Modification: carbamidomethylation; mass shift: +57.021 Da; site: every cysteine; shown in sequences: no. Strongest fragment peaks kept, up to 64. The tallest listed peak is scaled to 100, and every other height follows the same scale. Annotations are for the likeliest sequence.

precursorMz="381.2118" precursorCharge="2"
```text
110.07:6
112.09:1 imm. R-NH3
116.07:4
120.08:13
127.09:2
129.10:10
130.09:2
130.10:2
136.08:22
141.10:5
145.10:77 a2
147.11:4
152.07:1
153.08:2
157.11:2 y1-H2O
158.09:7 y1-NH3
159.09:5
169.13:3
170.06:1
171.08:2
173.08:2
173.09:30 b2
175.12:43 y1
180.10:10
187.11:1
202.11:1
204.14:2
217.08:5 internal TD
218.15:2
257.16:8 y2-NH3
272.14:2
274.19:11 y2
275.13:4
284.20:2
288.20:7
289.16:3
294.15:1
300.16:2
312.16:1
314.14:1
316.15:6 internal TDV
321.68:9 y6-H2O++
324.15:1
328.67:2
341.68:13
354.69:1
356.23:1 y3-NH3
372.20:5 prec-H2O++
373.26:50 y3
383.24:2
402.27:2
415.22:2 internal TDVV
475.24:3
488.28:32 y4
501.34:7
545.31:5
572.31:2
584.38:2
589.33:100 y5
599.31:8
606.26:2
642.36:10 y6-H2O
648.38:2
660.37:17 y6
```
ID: TATDVVR (secure)
Formula: C31H56N10O12
Monoisotopic mass: 760.4079 Da
Protein: Plastin-2 (LCP1, P13796)
Position in protein: 351-357

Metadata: Derived from Homo sapiens. The spectra were recorded with HCD fragmentation.